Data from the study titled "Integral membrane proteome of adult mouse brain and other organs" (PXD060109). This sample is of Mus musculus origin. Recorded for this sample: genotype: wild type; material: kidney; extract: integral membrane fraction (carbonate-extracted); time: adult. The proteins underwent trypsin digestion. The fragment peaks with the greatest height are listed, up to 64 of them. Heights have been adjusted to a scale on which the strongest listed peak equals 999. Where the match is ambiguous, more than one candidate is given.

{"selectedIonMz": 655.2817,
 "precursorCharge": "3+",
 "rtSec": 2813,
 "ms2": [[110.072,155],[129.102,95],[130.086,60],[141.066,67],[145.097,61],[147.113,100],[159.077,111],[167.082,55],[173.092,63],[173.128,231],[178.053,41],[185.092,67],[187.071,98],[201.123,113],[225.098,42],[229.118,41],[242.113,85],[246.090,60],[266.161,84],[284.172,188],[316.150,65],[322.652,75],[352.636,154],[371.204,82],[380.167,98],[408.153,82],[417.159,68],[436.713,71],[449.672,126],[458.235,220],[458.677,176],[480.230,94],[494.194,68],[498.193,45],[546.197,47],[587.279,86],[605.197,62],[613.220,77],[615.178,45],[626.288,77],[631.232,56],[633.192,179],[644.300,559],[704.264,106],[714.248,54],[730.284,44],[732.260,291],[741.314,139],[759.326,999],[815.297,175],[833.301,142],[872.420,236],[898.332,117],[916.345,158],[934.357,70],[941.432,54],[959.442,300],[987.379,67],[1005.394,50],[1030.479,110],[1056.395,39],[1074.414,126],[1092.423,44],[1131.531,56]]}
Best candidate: ADGTC(triox)HVTTASLDGESSHK (0.85)
Modifications: trioxidation on C5 | Elemental formula: C76H122N24O35S | Precursor mass error: +0.4 ppm | Explained intensity: 83% | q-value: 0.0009 | Precursor neutral mass: 1962.823 Da
Fragment ions: 147.113 y1, 284.172 y2, 371.204 y3, 458.235 y4, 587.279 y5, 644.300 y6, 322.652 y6²⁺, 759.326 y7, 380.167 y7²⁺, 436.713 y8²⁺, 959.442 y9, 480.230 y9²⁺, 1030.479 y10, 1131.531 y11, 187.071 b2, 633.192 b6, 732.260 b7, 833.301 b8, 417.159 b8²⁺, 934.357 b9, 1005.394 b10, 1092.423 b11, 129.102 y1-H2O, 130.086 y1-NH3, 266.161 y2-H2O, 626.288 y6-H2O, 741.314 y7-H2O, 941.432 y9-H2O, 615.178 b6-H2O, 714.248 b7-H2O, 815.297 b8-H2O, 408.153 b8-H2O²⁺, 916.345 b9-H2O, 458.677 b9-H2O²⁺, 987.379 b10-H2O, 494.194 b10-H2O²⁺, 1074.414 b11-H2O, 159.077 a2, 605.197 a6, 704.264 a7, 145.097 int(TA-CO), 173.092 int(TA), 173.128 int(VT-CO), 201.123 int(VT), 225.098 int(SH), 229.118 int(LD), 316.150 int(SLD), 110.072 imm. H